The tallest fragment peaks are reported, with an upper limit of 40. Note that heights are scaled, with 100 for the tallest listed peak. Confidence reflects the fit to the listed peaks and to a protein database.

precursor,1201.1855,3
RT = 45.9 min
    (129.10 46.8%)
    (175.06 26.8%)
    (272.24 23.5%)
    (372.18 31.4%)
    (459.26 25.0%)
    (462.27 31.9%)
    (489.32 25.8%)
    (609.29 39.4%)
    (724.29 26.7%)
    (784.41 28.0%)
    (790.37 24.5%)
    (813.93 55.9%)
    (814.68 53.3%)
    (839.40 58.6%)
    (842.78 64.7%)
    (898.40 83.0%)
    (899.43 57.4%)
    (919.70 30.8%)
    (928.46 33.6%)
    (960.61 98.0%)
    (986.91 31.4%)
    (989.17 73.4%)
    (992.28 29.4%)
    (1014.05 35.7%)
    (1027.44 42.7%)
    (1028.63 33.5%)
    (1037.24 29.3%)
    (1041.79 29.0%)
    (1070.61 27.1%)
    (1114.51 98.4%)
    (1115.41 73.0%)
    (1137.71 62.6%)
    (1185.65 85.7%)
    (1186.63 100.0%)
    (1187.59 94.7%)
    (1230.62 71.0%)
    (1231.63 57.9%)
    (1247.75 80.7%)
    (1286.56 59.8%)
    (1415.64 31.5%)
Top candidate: TAAKSPDLSNQNSDQANEEWETASESSDFASER (90%)
Calculated mass: 3600.5360 Da | Matched intensity: 43% | Protein match: Protein PRRC2A (Prrc2a, Q7TSC1) | Protein positions: 1298-1330 | Measured neutral mass: 3600.535 Da
Marked peaks: 175.06: y1, 372.18: b4, 459.26: b5, 462.27: y4, 609.29: y5, 724.29: y6, 784.41: b8, 814.68: b16^2, 898.40: y8, 899.43: y8+i, 992.28: b19-H2O^2 or b19-NH3^2, 1027.44: y9, 1028.63: y9+i, 1114.51: y10, 1115.41: y10+i, 1185.65: y11, 1286.56: y12, 1415.64: y13

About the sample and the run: The sample was prepared from Mus musculus. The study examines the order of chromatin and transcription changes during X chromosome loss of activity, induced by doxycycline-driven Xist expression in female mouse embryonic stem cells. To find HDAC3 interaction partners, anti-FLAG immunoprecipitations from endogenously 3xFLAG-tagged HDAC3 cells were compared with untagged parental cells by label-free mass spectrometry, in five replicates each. The sample: strain: TX1072 female embryonic stem cell line or derived clone; material: embryonic stem cell nuclear extract; extract: anti-FLAG immunoprecipitation, on-bead digest. Digest: trypsin. Spectra were recorded on Orbitrap Fusion using HCD fragmentation. MS2 resolution: low (0.5 m/z tolerance).